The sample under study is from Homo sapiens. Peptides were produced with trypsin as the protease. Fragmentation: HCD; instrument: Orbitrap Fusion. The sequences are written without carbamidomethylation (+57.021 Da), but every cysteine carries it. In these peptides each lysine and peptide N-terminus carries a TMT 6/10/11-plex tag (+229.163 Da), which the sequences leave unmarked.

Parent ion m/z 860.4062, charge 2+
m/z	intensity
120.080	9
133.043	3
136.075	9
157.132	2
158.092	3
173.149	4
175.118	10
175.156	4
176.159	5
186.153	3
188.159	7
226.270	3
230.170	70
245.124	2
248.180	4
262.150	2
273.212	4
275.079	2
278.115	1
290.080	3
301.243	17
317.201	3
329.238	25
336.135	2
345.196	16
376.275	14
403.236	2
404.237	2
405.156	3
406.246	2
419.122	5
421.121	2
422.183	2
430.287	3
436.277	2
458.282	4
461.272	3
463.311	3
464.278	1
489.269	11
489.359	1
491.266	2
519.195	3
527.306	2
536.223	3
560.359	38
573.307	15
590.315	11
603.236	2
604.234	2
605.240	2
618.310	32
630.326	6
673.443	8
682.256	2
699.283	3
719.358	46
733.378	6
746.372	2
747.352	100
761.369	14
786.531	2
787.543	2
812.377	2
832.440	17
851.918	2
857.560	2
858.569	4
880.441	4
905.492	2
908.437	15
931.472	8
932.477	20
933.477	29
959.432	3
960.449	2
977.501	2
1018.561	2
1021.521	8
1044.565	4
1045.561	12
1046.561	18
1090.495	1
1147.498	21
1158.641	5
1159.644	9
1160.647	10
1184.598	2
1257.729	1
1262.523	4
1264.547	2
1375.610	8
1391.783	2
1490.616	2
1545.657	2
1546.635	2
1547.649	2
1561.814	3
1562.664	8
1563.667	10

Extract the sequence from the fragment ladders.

Taking the precursor at m/z 860.4062 with its charge of 2+, we get a neutral mass of 1718.798 Da.

y series, C-terminal end first, starting from the mass of water plus a proton (19.018):
y1 175.118: +156.100 = R
y2 262.150: +87.032 = S
y3 422.183: +160.033 = C(+57.02)
y4 536.223: +114.040 = N
y5 699.283: +163.060 = Y
y6 812.377: +113.094 = L/I
y7 959.432: +147.055 = F
y9 1147.498: +188.066 = a gap, perhaps G + M, or S + T
y10 1262.523: +115.025 = D
y11 1375.610: +113.087 = L/I
Delta (MH+ - last y): 344.20 = D with the terminal +229.16

b series from the N-terminal end, starting value H+ (1.007):
b1 345.196: +344.189 = D with the terminal +229.16
b2 458.282: +113.086 = L/I
b3 573.307: +115.025 = D
b4 630.326: +57.019 = G
b5 761.369: +131.043 = M
b6 908.437: +147.068 = F
b7 1021.521: +113.084 = L/I
b8 1184.598: +163.077 = Y

The matched sequence, DLDGMFIYNCSR, has a theoretical mass of 1718.796 Da. The mass differences alone cannot distinguish L from I.

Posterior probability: 99%
Fragment annotation: Imm-F (120.080), Imm-C(cam) (133.043), Imm-Y (136.075), y1-NH3 (158.092), y1 (175.118), whole tag (230.170), y2-NH3 (245.124), y2 (262.150), a1 (317.201), GMF internal (336.135), b1 (345.196), y3-NH3 (405.156), y3 (422.183), a2 (430.287), b2 (458.282), y4-NH3 (519.195), y4 (536.223), b3 (573.307), b4 (630.326), y5-NH3 (682.256), y5 (699.283), a5 (733.378), b5 (761.369), y6 (812.377), a6 (880.441), b6 (908.437), y7 (959.432), b7 (1021.521), y9 (1147.498), b8 (1184.598), y10 (1262.523), y11 (1375.610)